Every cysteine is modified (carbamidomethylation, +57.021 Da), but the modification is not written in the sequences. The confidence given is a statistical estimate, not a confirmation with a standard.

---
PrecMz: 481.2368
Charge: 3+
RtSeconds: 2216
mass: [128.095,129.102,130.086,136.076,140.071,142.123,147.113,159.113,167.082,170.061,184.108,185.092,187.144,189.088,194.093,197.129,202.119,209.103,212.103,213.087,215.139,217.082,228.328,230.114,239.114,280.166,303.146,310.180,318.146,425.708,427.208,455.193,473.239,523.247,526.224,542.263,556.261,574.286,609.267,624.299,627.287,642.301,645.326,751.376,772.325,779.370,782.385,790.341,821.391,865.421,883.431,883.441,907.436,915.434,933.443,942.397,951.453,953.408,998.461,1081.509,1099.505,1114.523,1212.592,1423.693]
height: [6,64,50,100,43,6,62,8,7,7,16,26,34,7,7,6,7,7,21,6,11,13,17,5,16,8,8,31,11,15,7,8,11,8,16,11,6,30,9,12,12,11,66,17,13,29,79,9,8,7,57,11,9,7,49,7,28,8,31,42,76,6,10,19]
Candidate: QTLTDTHATYYK
Match confidence: 99%
Other candidates: -
Precursor error: +0.0 ppm
Backbone bonds with an ion: 10 of 11
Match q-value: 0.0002
From protein: PilC1 (pilC1, B6SE66)
Observed mass: 1440.689 Da
Order not fixed by the main ion series: Q1-T2
Labelled peaks: 129.10 is y1-H2O; 130.09 is y1-NH3; 136.08 is Imm-Y; 147.11 is y1; 187.14 is int. TL-CO; 189.09 is int. TD-CO; 197.13 is int. TL-H2O; 202.12 is a2; 209.10 is int. HA; 212.10 is b2-H2O; 213.09 is b2-NH3; 215.14 is int. TL; 217.08 is int. TD; 230.11 is b2; 239.11 is int. TH; 310.18 is y2; 425.71 is b8-H2O(2+); 473.24 is y3; 574.29 is y4; 645.33 is y5; 779.37 is b7-H2O; 782.39 is y6; 865.42 is y7-H2O; 883.43 is y7; 951.45 is b9-H2O; 998.46 is y8; 1081.51 is y9-H2O; 1099.51 is y9; 1114.52 is b10-H2O; 1212.59 is y10

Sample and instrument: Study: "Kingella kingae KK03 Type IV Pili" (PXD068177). Biological source: Kingella kingae PYKK081. The sample: strain: KK03; genotype: wild type; material: purified type IV pili; medium: chocolate agar. Digested with trypsin. The instrument used was Orbitrap Exploris 480.